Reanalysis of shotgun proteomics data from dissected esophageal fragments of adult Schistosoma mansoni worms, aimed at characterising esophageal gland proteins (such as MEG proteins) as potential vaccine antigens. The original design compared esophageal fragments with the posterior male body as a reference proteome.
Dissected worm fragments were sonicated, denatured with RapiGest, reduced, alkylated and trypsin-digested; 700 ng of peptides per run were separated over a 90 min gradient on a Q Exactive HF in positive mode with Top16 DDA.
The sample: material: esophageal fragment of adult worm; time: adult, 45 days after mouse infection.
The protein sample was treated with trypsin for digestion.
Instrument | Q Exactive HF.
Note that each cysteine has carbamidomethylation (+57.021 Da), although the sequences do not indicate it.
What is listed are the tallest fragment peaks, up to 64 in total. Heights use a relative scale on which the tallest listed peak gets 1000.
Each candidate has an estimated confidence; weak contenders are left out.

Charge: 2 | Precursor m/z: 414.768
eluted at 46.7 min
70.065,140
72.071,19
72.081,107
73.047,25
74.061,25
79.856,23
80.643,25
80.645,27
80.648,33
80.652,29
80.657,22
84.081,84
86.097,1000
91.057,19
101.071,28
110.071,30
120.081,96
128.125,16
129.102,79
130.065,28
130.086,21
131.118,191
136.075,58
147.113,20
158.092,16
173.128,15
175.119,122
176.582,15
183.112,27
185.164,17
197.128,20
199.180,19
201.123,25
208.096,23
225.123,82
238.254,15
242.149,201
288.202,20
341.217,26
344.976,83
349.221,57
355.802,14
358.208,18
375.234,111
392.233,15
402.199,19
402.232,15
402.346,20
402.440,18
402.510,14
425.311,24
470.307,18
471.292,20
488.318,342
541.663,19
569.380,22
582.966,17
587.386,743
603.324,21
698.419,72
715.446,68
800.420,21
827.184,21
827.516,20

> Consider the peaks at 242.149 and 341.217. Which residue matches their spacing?
Here the gap is 99.068, a match for valine (V) with its residue mass of 99.068.

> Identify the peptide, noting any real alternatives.
LQVLSLR
P(correct): 99%

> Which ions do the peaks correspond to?
72.081 imm V | 86.097 imm L/I | 101.071 imm Q | 158.092 y1-NH3 | 173.128 internal LS-CO | 175.119 y1 | 183.112 internal LS-H2O | 201.123 internal LS | 225.123 b2-NH3 | 242.149 b2 | 288.202 y2 | 341.217 b3 | 349.221 y6-H2O 2+ | 358.208 y3-NH3 | 375.234 y3 | 470.307 y4-H2O | 471.292 y4-NH3 | 488.318 y4 | 569.380 y5-H2O | 587.386 y5 | 698.419 y6-NH3 | 715.446 y6

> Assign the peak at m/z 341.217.
m/z 341.217, ion b3, the first 3 residues (LQV), charge 1+.

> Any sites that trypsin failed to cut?
Zero missed sites.